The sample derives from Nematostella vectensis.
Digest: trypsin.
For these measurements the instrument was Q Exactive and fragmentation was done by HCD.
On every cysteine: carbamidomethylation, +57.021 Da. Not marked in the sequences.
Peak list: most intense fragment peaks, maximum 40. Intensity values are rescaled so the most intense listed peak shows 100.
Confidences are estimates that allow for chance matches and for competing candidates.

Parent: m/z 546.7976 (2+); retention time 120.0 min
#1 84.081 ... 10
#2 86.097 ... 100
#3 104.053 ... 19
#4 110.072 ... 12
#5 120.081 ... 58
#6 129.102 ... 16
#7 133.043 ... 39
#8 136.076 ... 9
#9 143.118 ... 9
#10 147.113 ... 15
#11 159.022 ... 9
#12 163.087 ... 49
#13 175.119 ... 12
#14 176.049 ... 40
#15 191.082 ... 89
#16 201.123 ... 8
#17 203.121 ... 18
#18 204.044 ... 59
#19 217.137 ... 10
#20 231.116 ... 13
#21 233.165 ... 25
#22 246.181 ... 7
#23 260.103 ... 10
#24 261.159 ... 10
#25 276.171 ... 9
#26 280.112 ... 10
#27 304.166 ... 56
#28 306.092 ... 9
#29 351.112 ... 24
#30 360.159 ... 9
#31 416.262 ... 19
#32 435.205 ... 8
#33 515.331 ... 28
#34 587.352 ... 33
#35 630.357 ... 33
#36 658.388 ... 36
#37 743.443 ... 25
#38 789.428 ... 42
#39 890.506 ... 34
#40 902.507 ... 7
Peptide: [Carbamyl]-FIMAGGNLVK - 0.90
Modifications: carbamylation on the N-terminus | Elemental formula: C49H81N13O13S | Precursor mass error: +0.8 ppm | Bonds covered: 6 of 9 | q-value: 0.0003 | Protein: Rab GDP dissociation inhibitor (NEMVEDRAFT_v1g163393, A7RW44) | Residues: 83-92 | Protein's organism: Nematostella vectensis | Observed mass: 1091.581 Da | Order not shown by the fragments: G5-L8
Ions assigned:
#1 84.081 ... 10 [imm. K-NH3]
#2 86.097 ... 100 [imm. L/I]
#3 104.053 ... 19 [imm. M]
#4 110.072 ... 12 [unknown]
#5 120.081 ... 58 [imm. F]
#6 129.102 ... 16 [y1-H2O]
#7 133.043 ... 39 [unknown]
#8 136.076 ... 9 [unknown]
#9 143.118 ... 9 [unknown]
#10 147.113 ... 15 [y1]
#11 159.022 ... 9 [unknown]
#12 163.087 ... 49 [a1]
#13 175.119 ... 12 [unknown]
#14 176.049 ... 40 [unknown]
#15 191.082 ... 89 [b1]
#16 201.123 ... 8 [unknown]
#17 203.121 ... 18 [unknown]
#18 204.044 ... 59 [unknown]
#19 217.137 ... 10 [unknown]
#20 231.116 ... 13 [unknown]
#21 233.165 ... 25 [unknown]
#22 246.181 ... 7 [y2]
#23 260.103 ... 10 [unknown]
#24 261.159 ... 10 [unknown]
#25 276.171 ... 9 [a2]
#26 280.112 ... 10 [unknown]
#27 304.166 ... 56 [b2]
#28 306.092 ... 9 [unknown]
#29 351.112 ... 24 [unknown]
#30 360.159 ... 9 [unknown]
#31 416.262 ... 19 [unknown]
#32 435.205 ... 8 [b3]
#33 515.331 ... 28 [unknown]
#34 587.352 ... 33 [y6]
#35 630.357 ... 33 [unknown]
#36 658.388 ... 36 [y7]
#37 743.443 ... 25 [unknown]
#38 789.428 ... 42 [y8]
#39 890.506 ... 34 [unknown]
#40 902.507 ... 7 [y9]